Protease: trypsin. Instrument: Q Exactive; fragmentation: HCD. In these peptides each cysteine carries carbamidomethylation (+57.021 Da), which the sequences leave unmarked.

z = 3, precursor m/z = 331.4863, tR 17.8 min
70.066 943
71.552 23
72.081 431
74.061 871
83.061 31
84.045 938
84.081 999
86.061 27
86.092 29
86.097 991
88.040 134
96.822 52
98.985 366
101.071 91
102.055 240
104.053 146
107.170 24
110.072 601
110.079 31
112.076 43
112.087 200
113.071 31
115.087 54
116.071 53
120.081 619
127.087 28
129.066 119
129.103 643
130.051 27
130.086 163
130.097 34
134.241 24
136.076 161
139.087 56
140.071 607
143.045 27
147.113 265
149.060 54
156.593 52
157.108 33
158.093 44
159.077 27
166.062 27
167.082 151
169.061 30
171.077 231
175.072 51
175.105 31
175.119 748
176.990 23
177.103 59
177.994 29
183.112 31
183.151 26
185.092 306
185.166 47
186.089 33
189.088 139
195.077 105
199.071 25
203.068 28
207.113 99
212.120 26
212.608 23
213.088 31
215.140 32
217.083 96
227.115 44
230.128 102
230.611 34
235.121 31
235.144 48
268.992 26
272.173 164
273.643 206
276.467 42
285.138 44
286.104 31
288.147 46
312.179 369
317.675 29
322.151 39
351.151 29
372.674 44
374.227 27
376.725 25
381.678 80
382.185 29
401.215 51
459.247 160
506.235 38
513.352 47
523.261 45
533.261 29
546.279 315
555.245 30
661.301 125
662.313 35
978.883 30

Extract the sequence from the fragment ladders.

The precursor m/z of 331.4863 at charge 3+ translates to a neutral mass of 991.437 Da.

y ions in order from the C-terminus, measured from water plus a proton (19.018):
y1 175.119: +156.101 = R
y2 312.179: +137.060 = H
y3 459.247: +147.068 = F
y4 546.279: +87.032 = S
y5 661.301: +115.022 = D
Final y -> MH+: 331.14 = a gap, left open

Reading, N- to C-terminus: [331.14]DSFHR (unresolved stretches are given as masses).

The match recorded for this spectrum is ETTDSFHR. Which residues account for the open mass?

The gap of 331.14 is ETT, calculated 331.138.
Total: 991.436 Da calculated, 991.437 Da from the precursor.

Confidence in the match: 0.99
Annotation: 175.119 y(1) | 312.179 y(2) | 156.593 y(2)^2 | 459.247 y(3) | 230.128 y(3)^2 | 546.279 y(4) | 273.643 y(4)^2 | 661.301 y(5) | 381.678 y(6)^2 | 157.108 y(1)-H2O | 158.093 y(1)-NH3 | 322.151 y(5)-H2O^2 | 372.674 y(6)-H2O^2 | 213.088 b(2)-H2O | 102.055 a(1) | 74.061 imm T | 84.045 imm E-H2O | 88.040 imm D | 110.072 imm H | 112.087 imm R-NH3 | 120.081 imm F